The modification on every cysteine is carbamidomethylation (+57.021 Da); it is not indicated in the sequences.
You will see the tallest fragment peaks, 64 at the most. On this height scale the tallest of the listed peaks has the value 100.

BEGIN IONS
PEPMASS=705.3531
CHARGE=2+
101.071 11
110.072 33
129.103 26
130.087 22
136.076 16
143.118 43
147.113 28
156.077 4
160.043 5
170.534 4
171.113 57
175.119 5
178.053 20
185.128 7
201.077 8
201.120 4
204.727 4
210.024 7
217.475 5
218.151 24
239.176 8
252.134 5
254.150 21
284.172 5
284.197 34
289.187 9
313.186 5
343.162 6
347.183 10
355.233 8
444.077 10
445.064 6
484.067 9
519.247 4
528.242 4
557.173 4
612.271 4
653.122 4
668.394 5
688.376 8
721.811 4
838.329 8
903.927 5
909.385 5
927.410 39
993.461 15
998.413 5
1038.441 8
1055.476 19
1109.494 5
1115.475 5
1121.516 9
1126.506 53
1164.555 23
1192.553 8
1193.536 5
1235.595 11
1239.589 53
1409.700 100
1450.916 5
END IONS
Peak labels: 1409.700 precursor, 171.113 b2, 1126.506 y11, 1239.589 y12, 143.118 a2, 927.410 y9, 284.197 b3, 147.113 y1, 129.103 y1-H2O, 218.151 y2, 1164.555 a12, 130.087 y1-NH3, 1055.476 y10, 993.461 b10, 101.071 imm. Q, 1121.516 b11, 289.187 y3, 1192.553 b12, 1038.441 y10-NH3, 355.233 b4, 185.128 internal LA, 1109.494 y11-NH3, 313.186 internal LAQ, 528.242 y10^2, 201.120 y2-NH3
Interpretation: AVLAQGQSSEQAAK and a sodium ion in place of a proton (+21.982 Da), position not fixed by the fragments 90%
Species: Mus musculus
Measured neutral mass: 1408.692 Da

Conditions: Sample origin: Mus musculus. enzyme=trypsin. Recorded on Q Exactive Plus. Processing: isotope clusters collapsed and converted to charge 1; other peaks left as measured.